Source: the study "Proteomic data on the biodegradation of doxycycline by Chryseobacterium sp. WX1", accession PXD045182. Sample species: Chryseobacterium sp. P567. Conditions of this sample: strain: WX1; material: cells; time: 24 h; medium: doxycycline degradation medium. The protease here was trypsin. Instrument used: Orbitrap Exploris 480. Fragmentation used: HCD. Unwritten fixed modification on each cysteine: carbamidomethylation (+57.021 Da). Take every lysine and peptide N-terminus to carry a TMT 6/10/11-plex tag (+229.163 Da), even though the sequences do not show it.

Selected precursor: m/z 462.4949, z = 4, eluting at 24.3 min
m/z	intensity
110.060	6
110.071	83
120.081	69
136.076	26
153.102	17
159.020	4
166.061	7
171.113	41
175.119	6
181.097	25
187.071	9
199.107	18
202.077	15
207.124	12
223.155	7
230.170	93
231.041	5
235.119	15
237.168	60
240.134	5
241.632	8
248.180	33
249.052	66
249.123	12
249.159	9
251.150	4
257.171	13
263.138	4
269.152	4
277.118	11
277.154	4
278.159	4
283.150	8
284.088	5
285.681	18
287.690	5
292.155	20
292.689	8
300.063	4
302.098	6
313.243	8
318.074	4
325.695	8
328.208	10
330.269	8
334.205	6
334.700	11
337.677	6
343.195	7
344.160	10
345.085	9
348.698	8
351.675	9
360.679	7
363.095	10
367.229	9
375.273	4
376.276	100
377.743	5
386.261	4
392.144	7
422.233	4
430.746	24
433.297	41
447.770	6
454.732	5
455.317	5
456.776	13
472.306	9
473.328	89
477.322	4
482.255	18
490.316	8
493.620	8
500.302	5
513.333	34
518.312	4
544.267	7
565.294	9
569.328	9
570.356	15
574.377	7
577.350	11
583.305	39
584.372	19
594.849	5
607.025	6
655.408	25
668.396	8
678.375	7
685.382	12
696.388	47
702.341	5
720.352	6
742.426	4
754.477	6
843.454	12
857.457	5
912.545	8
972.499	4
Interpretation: HDTIFEDGETPK
Assignment confidence: 0.99
Other possibilities: none in contention
Calculated monoisotopic mass: 1845.9514 Da; Intensity explained: 47%; Bonds covered: 10 of 11; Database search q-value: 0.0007; Source protein: Crp/Fnr family transcriptional regulator (EG352_13675, A0A1Z3W6A9); Location: 46-57; Neutral mass: 1845.950 Da; Residues the ladder does not order: G8-E9
Fragment ions: 376.276 (y1+), 230.170 (tag ion), 473.328 (y2+), 110.071 (Imm-H), 120.081 (Imm-F), 237.168 (y2++), 696.388 (b4+), 583.305 (b3+), 292.155 (b3++), 482.255 (b2+), 843.454 (b5+), 367.229 (b1+), 565.294 (b3-H2O+), 283.150 (b3-H2O++), 668.396 (a4+), 348.698 (b4++), 241.632 (b2++), 392.144 (FED internal), 574.377 (y3+), 678.375 (b4-H2O+), 544.267 (b7++), 302.098 (EDG internal), 287.690 (y3++), 455.317 (y2-H2O+), 284.088 (EDG-H2O internal), 857.457 (y6-H2O+), 742.426 (y5-H2O+), 422.233 (b5++), 972.499 (b6+)